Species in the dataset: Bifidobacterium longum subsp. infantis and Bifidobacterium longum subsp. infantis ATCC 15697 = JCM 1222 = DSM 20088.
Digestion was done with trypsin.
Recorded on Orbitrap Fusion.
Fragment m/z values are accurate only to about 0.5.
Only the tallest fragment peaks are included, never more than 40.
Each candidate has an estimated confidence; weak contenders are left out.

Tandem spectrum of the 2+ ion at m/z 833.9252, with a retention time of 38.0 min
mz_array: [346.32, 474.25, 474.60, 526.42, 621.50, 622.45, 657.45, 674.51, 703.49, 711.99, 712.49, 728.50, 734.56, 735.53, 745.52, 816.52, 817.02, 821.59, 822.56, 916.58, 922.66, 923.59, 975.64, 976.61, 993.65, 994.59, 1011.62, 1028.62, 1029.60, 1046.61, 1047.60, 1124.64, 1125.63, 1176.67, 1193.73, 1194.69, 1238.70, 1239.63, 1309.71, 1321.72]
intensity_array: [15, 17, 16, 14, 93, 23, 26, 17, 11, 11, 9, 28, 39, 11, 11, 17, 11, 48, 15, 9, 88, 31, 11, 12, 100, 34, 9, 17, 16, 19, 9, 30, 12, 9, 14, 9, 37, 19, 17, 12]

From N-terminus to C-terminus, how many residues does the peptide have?
Residues: 15.

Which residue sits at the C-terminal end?
Arginine, i.e. R.

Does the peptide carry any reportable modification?
The answer is no.

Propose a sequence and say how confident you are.
1) LMLANMATSLFQNGR (prob. 99%)

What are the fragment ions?
346.32 → y(3)
474.25 → y(4)
526.42 → b(5)-NH3
621.50 → y(5)
622.45 → y(5) M+1
657.45 → b(6)-NH3
674.51 → b(6)
711.99 → y(13)²⁺
728.50 → b(7)-NH3
734.56 → y(6)
735.53 → y(6) M+1
745.52 → b(7)
821.59 → y(7)
822.56 → y(7) M+1
916.58 → b(9)-NH3
922.66 → y(8)
923.59 → y(8) M+1
975.64 → y(9)-H2O
976.61 → y(9)-NH3
993.65 → y(9)
994.59 → y(9) M+1
1028.62 → b(10)-H2O
1046.61 → b(10)
1047.60 → b(10) M+1
1124.64 → y(10)
1125.63 → y(10) M+1
1176.67 → b(11)-NH3
1193.73 → b(11)
1194.69 → b(11) M+1
1238.70 → y(11)
1239.63 → y(11) M+1
1309.71 → y(12)
1321.72 → b(12)